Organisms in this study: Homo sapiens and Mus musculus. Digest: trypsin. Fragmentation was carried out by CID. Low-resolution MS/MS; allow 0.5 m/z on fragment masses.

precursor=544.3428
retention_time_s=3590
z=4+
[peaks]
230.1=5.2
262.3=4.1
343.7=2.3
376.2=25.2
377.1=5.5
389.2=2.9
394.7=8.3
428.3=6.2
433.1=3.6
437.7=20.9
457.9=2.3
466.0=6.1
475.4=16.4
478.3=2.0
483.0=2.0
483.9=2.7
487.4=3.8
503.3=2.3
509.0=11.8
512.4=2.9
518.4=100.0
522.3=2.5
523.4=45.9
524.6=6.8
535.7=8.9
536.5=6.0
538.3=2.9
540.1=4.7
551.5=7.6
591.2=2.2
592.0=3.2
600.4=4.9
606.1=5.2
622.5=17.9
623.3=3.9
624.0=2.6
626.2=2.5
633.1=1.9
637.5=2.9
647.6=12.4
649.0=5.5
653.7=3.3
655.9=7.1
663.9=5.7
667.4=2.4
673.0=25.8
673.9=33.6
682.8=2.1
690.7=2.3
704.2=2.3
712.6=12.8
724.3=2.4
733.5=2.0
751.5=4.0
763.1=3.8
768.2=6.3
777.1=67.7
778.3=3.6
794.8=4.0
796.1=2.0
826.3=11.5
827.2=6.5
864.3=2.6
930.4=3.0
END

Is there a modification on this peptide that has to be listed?
Yes, modified as follows: a TMT 6/10/11-plex tag on the N-terminus, a TMT 6/10/11-plex tag on K1 and a TMT 6/10/11-plex tag on K12.

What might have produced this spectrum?
[+229.1629]-K[+229.1629]VLRPEELEVFK[+229.1629], confident, 99%

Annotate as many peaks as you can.
518.4,b9^3+
777.1,b9^2+
523.4,y2
376.2,y1
437.7,b7^3+
622.5,y3
475.4,b8^3+
712.6,b8^2+
826.3,b10^2+
394.7,b6^3+
524.6,y2 isotope
377.1,y1 isotope
751.5,y4
623.3,y3 isotope
733.5,y4-H2O

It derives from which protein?
Bifunctional methylenetetrahydrofolate dehydrogenase/cyclohydrolase, mitochondrial (Mthfd2, P18155, Mus musculus), residues 330 to 341.